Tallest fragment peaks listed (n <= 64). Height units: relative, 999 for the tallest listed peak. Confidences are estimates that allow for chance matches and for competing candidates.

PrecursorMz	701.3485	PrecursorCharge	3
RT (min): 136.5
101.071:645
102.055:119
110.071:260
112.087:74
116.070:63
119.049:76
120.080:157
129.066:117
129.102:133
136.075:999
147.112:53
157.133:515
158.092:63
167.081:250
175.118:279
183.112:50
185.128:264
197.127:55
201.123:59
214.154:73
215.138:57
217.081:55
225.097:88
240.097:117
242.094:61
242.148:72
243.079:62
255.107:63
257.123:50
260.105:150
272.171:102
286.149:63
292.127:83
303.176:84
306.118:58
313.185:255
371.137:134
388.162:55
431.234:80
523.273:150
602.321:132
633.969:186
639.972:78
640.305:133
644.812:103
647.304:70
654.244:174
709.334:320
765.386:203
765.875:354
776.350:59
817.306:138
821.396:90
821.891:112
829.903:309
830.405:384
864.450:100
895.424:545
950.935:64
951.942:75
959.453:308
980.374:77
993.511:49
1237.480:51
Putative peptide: ALQMQIEQDRLESEQQR [very high]
Mods: none
Chemical formula: C85H144N28O32S
Precursor mass error: +0.7 ppm
Cleavages seen: 12 of 16
Stretches of unproven order: A1-L2, Q8-D9, R10-L11, S13-E14
Ion assignments:
101.071:645 = immonium Q
102.055:119 = immonium E
110.071:260 = unassigned
112.087:74 = immonium R-17
116.070:63 = unassigned
119.049:76 = unassigned
120.080:157 = unassigned
129.066:117 = unassigned
129.102:133 = unassigned
136.075:999 = unassigned
147.112:53 = unassigned
157.133:515 = a2
158.092:63 = y1-17
167.081:250 = unassigned
175.118:279 = y1
183.112:50 = unassigned
185.128:264 = b2
197.127:55 = unassigned
201.123:59 = unassigned
214.154:73 = unassigned
215.138:57 = unassigned
217.081:55 = unassigned
225.097:88 = unassigned
240.097:117 = unassigned
242.094:61 = unassigned
242.148:72 = unassigned
243.079:62 = unassigned
255.107:63 = unassigned
257.123:50 = unassigned
260.105:150 = unassigned
272.171:102 = unassigned
286.149:63 = y2-17
292.127:83 = unassigned
303.176:84 = y2
306.118:58 = unassigned
313.185:255 = b3
371.137:134 = unassigned
388.162:55 = internal-QMQ
431.234:80 = y3
523.273:150 = y8^2+
602.321:132 = unassigned
633.969:186 = unassigned
639.972:78 = y15^3+
640.305:133 = y15^3+ 13C
644.812:103 = y10^2+
647.304:70 = y5
654.244:174 = unassigned
709.334:320 = y11^2+
765.386:203 = unassigned
765.875:354 = y12^2+
776.350:59 = y6
817.306:138 = unassigned
821.396:90 = y13-17^2+
821.891:112 = y13-17^2+ 13C
829.903:309 = y13^2+
830.405:384 = y13^2+ 13C
864.450:100 = unassigned
895.424:545 = y14^2+
950.935:64 = y15-17^2+
951.942:75 = unassigned
959.453:308 = y15^2+
980.374:77 = unassigned
993.511:49 = unassigned
1237.480:51 = unassigned
Probably co-isolated: HSEANDYYQQVYGLEQR, charge 3, m/z 700.65; its peaks: 225.097 (b2) | 602.321 (y5) | 654.244 (b6) | 765.386 (y6) | 817.306 (b7) | 864.450 (y7) | 980.374 (b8)

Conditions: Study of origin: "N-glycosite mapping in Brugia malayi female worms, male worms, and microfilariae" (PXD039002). Material from Brugia malayi was analysed. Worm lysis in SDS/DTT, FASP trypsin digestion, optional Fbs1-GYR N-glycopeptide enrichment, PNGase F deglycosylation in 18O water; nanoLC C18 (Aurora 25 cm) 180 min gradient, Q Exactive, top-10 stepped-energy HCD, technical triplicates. Sample conditions: material: whole worms; time: adult male; treatment: PNGase F deglycosylation in 18O water; extract: total tryptic peptides (no enrichment). Proteolysis: trypsin. Instrument used: Q Exactive.